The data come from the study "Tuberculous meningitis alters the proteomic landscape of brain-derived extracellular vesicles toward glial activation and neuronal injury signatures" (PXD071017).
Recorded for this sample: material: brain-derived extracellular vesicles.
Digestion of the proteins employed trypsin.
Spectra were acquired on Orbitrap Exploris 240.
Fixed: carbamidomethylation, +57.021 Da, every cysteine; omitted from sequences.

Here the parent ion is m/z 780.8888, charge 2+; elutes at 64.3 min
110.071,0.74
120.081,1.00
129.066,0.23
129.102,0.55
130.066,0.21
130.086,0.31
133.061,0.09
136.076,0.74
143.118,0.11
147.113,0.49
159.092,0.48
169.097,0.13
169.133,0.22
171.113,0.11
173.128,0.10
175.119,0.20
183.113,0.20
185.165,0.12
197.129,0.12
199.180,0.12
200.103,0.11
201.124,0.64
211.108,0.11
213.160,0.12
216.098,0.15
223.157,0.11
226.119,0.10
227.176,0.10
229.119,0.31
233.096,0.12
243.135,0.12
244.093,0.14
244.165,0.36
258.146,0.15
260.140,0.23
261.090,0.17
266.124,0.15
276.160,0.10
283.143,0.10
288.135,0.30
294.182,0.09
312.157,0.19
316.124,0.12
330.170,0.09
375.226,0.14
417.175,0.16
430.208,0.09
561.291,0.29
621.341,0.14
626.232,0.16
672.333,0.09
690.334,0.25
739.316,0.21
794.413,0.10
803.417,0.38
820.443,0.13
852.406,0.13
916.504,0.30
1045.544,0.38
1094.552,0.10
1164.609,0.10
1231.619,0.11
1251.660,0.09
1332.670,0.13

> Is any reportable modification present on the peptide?
No, none to report.

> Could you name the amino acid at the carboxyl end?
K, lysine.

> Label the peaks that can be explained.
y1 +K 147.113
y2 +E 276.160
y3 +V 375.226
y5 +GE 561.291
y6 +E 690.334
y7 +L 803.417
y8 +I 916.504
y9 +E 1045.544
y10 +W 1231.619
y11 +T 1332.670
b2 +EV 229.119
b3 +T 330.170
y1-H2O 129.102
y1-NH3 130.086
y2-H2O 258.146
y6-H2O 672.333
b2-H2O 211.108
b3-H2O 312.157
a2 201.124
Imm-W 159.092

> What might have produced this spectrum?
EVTWEILEGEVEK
P(correct): 99%
Competing matches: none